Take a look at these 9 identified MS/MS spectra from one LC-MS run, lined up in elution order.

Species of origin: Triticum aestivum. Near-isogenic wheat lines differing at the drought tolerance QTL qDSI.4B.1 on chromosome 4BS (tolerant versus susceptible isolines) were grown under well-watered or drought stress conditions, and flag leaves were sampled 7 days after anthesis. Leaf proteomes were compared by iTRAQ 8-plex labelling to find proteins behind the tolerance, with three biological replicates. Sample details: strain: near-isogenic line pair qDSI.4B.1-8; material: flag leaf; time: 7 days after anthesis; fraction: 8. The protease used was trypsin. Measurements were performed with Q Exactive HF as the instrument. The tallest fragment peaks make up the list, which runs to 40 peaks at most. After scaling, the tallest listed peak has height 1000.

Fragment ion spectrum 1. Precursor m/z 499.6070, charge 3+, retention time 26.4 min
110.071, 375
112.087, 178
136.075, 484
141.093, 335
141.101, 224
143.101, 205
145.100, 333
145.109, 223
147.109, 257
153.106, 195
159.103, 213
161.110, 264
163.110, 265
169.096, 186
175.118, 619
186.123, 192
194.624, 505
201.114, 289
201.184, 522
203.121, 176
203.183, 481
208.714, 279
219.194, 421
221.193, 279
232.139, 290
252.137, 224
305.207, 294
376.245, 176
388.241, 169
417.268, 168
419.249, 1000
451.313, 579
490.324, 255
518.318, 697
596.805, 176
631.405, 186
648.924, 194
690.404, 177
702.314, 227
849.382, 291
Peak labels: 175.118 is y1; 232.139 is y2; 388.241 is y3; 194.624 is y3^2; 252.137 is y4^2; 419.249 is b1; 518.318 is b2; 631.405 is b3; 702.314 is y6-17; 849.382 is y7-17; 490.324 is a2; 112.087 is imm(R-17)
Peptide candidates:
* [iTRAQ8plex]-NVIFSEDRGR [firm, 99%]
Precursor mass error: -3.9 ppm
Bond coverage: 7 of 9

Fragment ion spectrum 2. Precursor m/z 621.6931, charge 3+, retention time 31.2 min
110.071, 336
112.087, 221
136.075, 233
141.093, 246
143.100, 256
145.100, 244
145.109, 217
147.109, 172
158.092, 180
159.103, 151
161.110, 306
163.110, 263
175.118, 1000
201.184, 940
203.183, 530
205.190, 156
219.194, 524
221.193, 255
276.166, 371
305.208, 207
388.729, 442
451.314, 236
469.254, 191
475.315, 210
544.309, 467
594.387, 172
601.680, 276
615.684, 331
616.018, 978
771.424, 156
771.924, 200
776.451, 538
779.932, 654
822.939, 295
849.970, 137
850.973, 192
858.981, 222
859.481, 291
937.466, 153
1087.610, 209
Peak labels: 175.118 is y1; 469.254 is y3; 1087.610 is y6; 544.309 is y6^2; 776.451 is b4; 388.729 is b4^2; 158.092 is y1-17; 615.684 is prec-18^3; 616.018 is prec-17^3; 112.087 is imm(R-17); 305.208 is tag ion
Peptide candidates:
* [iTRAQ8plex]-TRVDGK[iTRAQ8plex]EFFR [good, 90%]
Precursor mass error: -2.6 ppm
Bond coverage: 3 of 9

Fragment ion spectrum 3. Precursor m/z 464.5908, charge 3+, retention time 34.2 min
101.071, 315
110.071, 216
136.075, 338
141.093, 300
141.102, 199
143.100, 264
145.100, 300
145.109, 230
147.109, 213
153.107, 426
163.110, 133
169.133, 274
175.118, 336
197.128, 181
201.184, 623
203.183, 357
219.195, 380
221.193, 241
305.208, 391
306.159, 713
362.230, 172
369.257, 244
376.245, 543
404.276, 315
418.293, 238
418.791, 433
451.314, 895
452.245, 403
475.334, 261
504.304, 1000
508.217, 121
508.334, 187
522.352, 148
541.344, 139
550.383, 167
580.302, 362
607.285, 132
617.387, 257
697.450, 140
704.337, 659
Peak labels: 175.118 is y1; 306.159 is y2; 508.217 is y4; 607.285 is y5; 704.337 is y6; 376.245 is b1; 504.304 is b2; 617.387 is b3; 101.071 is imm(Q)
Peptide candidates:
* [iTRAQ8plex]-AQLAPVSDMR [firm, 99%]
Precursor mass error: -2.8 ppm
Bond coverage: 8 of 9

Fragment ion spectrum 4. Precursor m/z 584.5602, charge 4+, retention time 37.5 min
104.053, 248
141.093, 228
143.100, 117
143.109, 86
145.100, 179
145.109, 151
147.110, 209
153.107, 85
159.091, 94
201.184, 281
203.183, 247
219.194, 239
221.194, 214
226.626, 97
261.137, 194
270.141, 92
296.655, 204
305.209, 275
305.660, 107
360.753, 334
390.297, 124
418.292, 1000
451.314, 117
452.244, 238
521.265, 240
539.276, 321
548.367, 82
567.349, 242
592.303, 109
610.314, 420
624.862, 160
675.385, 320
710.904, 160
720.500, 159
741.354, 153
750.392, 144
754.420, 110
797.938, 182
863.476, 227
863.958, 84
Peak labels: 451.314 is y1; 720.500 is y3; 360.753 is y3^2; 567.349 is y7^2; 624.862 is y8^2; 675.385 is y9^2; 710.904 is y10^2; 754.420 is y11^2; 797.938 is y12^2; 452.244 is b1; 539.276 is b2; 610.314 is b3; 741.354 is b4; 521.265 is b2-18; 592.303 is b3-18; 104.053 is imm(M); 305.209 is tag ion
Peptide candidates:
* [iTRAQ8plex]-M[Oxidation]SAMSSATDNAIDLRK[iTRAQ8plex] [firm, 99%]
Precursor mass error: -0.7 ppm
Bond coverage: 11 of 15

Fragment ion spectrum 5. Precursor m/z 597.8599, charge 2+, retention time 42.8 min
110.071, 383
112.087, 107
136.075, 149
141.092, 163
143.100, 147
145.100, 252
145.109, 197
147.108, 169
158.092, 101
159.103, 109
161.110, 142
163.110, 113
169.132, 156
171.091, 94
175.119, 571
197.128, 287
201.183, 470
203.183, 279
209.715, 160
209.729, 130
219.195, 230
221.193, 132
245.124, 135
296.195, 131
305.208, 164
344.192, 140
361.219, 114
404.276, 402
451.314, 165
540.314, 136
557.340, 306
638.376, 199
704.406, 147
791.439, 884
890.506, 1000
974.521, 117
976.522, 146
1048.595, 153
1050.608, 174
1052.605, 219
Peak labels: 175.119 is y1; 361.219 is y3; 557.340 is y5; 704.406 is y6; 791.439 is y7; 404.276 is b1; 638.376 is b3; 158.092 is y1-17; 245.124 is y2-17; 344.192 is y3-17; 540.314 is y5-17; 296.195 is internal-PVV; 112.087 is imm(R-17)
Peptide candidates:
* [iTRAQ8plex]-VSFPVVSR [firm, 99%]
Precursor mass error: -1.9 ppm
Bond coverage: 5 of 7

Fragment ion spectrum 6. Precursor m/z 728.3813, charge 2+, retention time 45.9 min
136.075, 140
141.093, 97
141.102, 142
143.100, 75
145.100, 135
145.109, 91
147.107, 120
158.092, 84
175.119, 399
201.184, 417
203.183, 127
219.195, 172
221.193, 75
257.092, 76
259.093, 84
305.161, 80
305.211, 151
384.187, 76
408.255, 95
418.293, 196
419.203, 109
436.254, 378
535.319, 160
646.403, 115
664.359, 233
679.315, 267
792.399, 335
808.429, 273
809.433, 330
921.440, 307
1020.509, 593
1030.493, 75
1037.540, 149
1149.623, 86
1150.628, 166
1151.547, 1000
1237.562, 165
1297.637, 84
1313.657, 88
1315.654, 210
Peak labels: 175.119 is y1; 679.315 is y6; 792.399 is y7; 921.440 is y8; 1020.509 is y9; 436.254 is b1; 535.319 is b2; 664.359 is b3; 158.092 is y1-17; 305.161 is y2-17; 419.203 is y3-17; 408.255 is a1; 305.211 is tag ion
Peptide candidates:
* [iTRAQ8plex]-MVEIGGENFR [firm, 99%]
Precursor mass error: -1.0 ppm
Bond coverage: 5 of 9

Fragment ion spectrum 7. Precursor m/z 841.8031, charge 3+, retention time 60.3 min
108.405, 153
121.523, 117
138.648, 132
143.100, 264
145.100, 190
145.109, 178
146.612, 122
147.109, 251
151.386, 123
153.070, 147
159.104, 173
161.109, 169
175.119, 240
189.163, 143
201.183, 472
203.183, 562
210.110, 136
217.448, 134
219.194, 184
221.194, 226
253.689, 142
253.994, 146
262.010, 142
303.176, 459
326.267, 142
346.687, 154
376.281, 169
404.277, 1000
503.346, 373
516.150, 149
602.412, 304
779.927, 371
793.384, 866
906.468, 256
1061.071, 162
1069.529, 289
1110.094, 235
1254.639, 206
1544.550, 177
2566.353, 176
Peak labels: 175.119 is y1; 303.176 is y2; 793.384 is y6; 906.468 is y7; 1069.529 is y8; 779.927 is y10^2; 404.277 is b1; 503.346 is b2; 602.412 is b3; 376.281 is a1
Peptide candidates:
* [iTRAQ8plex]-VVVTFDGK[iTRAQ8plex]YLPYTEQR [firm, 99%]
Precursor mass error: -4.7 ppm
Bond coverage: 9 of 15

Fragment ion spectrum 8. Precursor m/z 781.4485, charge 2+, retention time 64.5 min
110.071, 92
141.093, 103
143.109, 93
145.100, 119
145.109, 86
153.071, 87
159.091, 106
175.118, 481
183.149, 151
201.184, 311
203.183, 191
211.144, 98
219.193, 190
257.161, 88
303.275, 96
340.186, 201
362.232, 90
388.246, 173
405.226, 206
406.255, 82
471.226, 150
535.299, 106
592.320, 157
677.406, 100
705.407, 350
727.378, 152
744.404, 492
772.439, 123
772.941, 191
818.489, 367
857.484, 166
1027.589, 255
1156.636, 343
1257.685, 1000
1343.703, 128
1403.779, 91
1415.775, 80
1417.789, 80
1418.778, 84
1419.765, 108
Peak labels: 175.118 is y1; 405.226 is y3; 744.404 is y6; 857.484 is y7; 1027.589 is y9; 1156.636 is y10; 406.255 is b1; 535.299 is b2; 592.320 is b3; 705.407 is b4; 818.489 is b5; 257.161 is y2-17; 727.378 is y6-17; 677.406 is a4; 772.439 is prec-18^2; 772.941 is prec-17^2; 183.149 is internal-IP-28; 211.144 is internal-IP; 340.186 is internal-PIE; 471.226 is internal-PIEM
Peptide candidates:
* [iTRAQ8plex]-TEGLIPIEMVR [firm, 99%]
Precursor mass error: -1.8 ppm
Bond coverage: 7 of 10

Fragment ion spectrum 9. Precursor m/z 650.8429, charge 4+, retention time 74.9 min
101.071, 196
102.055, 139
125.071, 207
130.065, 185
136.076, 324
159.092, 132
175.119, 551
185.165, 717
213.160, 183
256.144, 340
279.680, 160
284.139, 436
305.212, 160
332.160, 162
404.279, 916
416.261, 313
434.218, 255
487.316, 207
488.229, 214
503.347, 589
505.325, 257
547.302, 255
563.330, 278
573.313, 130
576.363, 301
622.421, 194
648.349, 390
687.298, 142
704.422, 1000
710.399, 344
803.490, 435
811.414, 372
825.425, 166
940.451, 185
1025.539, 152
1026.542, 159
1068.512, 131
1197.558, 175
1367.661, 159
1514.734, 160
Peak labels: 175.119 is y1; 434.218 is y3; 547.302 is y4; 648.349 is y5; 811.414 is y6; 940.451 is y7; 1068.512 is y8; 1197.558 is y9; 1367.661 is y11; 1514.734 is y12; 404.279 is b1; 505.325 is b2; 576.363 is b3; 704.422 is b4; 803.490 is b5; 487.316 is b2-18; 256.144 is internal-PW-28; 284.139 is internal-PW; 488.229 is internal-PWFG; 101.071 is imm(Q); 102.055 is imm(E); 136.076 is imm(Y); 159.092 is imm(W); 305.212 is tag ion
Peptide candidates:
* [iTRAQ8plex]-VTAQVPWFGIEQEYTLMQR [firm, 99%]
Precursor mass error: +0.5 ppm
Bond coverage: 15 of 18